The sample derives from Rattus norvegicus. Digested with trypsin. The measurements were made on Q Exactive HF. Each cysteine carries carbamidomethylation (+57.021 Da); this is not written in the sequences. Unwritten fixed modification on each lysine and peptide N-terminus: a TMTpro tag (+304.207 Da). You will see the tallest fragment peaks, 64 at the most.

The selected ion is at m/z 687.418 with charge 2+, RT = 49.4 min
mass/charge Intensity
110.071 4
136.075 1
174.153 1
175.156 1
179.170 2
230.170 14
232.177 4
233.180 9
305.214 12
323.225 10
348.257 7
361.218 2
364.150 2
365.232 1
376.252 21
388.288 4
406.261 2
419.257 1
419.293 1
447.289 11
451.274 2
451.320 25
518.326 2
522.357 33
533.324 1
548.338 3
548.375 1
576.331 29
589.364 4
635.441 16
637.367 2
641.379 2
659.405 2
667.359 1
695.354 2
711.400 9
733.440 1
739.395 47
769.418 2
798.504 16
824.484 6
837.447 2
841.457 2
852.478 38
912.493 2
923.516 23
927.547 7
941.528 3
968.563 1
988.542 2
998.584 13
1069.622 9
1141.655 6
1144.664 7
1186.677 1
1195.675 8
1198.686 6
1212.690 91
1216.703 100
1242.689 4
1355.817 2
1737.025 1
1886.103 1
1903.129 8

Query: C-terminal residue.
That is lysine (K).

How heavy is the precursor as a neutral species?
1372.821 Da = 2 × (m/z − 1.00728).

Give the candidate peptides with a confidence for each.
AAEYIAK (prob. 99%)

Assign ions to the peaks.
ion	m/z
b4	739.395
b5	852.478
y2	522.357
b3	576.331
y1	451.320
b6	923.516
b1	376.252
y4	798.504
y3	635.441
y6	998.584
tag ion	305.214
b2	447.289
a4	711.400
y5	927.547
a1	348.257
a5	824.484
a3	548.338
int. AEY	364.150
a2	419.293
immonium Y	136.075